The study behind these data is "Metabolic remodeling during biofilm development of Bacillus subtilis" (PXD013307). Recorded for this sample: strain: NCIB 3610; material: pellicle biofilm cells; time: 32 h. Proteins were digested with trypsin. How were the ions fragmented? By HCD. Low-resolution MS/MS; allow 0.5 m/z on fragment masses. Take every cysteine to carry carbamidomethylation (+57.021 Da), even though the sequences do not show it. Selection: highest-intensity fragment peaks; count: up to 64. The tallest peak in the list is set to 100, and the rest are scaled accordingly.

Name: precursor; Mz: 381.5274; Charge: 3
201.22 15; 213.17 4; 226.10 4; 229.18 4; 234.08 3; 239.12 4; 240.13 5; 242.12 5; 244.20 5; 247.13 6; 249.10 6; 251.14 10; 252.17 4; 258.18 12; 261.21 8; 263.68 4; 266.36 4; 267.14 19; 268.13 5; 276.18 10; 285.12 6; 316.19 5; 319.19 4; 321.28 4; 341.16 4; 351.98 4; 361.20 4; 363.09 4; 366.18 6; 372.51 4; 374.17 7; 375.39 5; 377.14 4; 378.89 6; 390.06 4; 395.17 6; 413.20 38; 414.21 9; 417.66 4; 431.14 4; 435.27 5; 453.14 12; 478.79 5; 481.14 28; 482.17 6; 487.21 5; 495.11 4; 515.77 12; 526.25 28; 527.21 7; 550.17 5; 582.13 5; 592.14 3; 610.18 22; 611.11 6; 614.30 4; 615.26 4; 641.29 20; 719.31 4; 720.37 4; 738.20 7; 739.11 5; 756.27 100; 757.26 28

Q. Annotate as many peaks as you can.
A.
* 276.18 = y(2)
* 413.20 = y(3)
* 526.25 = y(4)
* 641.29 = y(5)
* 756.27 = y(6)
* 258.18 = y(2)-H2O
* 395.17 = y(3)-H2O
* 414.21 = y(3) iso1
* 527.21 = y(4) iso1
* 757.26 = y(6) iso1

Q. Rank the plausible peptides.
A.
1. SVSIDDIHEK (prob. 0.99)

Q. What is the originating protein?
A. Carbamoyl phosphate synthase arginine-specific large chain (carB, P18185), residues 442 to 451.